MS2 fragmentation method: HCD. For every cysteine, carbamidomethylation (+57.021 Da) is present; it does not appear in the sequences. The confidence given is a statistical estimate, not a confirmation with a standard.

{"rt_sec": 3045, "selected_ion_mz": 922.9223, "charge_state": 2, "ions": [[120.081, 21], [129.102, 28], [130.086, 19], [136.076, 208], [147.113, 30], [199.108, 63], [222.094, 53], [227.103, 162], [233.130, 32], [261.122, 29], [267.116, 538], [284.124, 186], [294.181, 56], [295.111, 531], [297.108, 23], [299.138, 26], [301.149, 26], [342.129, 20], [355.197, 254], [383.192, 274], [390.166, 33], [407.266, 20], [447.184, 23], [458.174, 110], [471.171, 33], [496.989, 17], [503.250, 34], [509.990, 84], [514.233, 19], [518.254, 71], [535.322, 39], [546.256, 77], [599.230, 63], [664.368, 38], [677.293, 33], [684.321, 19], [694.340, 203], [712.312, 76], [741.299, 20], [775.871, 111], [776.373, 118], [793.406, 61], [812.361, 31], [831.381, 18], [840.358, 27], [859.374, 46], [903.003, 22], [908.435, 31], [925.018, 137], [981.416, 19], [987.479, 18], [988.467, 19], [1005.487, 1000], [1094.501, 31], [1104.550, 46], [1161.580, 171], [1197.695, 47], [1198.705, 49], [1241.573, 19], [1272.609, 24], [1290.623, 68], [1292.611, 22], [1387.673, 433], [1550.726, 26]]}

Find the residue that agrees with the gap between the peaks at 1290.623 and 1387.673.
The step is 97.050; proline (P) has residue mass 97.053 and matches it.

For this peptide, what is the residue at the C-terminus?
K, lysine.

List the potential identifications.
MYYPEGVPDEEQLFK (almost certain)

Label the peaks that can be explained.
* 120.081 = imm F
* 129.102 = y1-H2O
* 130.086 = y1-NH3
* 136.076 = imm Y
* 147.113 = y1
* 199.108 = internal PE-CO
* 227.103 = internal PE
* 233.130 = internal YP-CO
* 261.122 = internal YP
* 267.116 = a2
* 284.124 = internal PEG
* 294.181 = y2
* 295.111 = b2
* 342.129 = internal PDE
* 383.192 = internal PEGV
* 390.166 = internal YPE
* 407.266 = y3
* 447.184 = internal YPEG
* 458.174 = b3
* 471.171 = internal PDEE
* 503.250 = y8^2+
* 535.322 = y4
* 599.230 = internal PDEEQ
* 664.368 = y5
* 694.340 = y12^2+
* 712.312 = internal PDEEQL
* 775.871 = y13^2+
* 776.373 = y13^2+ M+1
* 793.406 = y6
* 812.361 = a7
* 840.358 = b7
* 908.435 = y7
* 987.479 = y8-H2O
* 988.467 = y8-NH3
* 1005.487 = y8
* 1104.550 = y9
* 1161.580 = y10
* 1272.609 = y11-H2O
* 1290.623 = y11
* 1387.673 = y12
* 1550.726 = y13

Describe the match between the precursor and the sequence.
The deviation from the calculated m/z of 922.9242 is -2.1 ppm.

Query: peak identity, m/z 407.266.
The ion at m/z 407.266 is y3, corresponding to the last 3 residues (LFK), charge 1+.